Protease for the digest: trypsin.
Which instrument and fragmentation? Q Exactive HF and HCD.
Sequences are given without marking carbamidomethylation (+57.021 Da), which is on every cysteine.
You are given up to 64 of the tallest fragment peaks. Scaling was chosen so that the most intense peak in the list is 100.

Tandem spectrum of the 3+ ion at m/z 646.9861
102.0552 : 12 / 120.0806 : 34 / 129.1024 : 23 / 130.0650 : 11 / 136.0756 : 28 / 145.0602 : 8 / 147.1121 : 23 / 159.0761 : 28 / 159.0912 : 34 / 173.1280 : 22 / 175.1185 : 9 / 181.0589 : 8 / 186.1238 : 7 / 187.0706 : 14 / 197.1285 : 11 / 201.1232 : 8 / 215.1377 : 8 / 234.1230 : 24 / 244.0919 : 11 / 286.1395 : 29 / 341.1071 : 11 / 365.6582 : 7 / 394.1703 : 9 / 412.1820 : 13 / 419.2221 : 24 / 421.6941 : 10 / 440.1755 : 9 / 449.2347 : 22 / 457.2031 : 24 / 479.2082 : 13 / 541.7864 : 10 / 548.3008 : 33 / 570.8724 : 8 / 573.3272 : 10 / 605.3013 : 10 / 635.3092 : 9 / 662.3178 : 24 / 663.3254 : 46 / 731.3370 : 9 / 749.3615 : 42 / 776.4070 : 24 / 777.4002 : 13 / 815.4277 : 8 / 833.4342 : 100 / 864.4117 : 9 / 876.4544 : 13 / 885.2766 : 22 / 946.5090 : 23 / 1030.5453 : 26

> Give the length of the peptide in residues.
Residues: 19.

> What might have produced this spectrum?
QDNVFGSGTSLGLDVNTSK [99%]

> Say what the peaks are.
147.1121 (y1), 449.2347 (y4), 548.3008 (y5), 663.3254 (y6), 776.4070 (y7), 833.4342 (y8), 946.5090 (y9), 244.0919 (b2), 457.2031 (b4), 129.1024 (y1-18), 815.4277 (y8-18), 341.1071 (b3-17), 440.1755 (b4-17), 286.1395 (int(GLD)), 120.0806 (imm. F)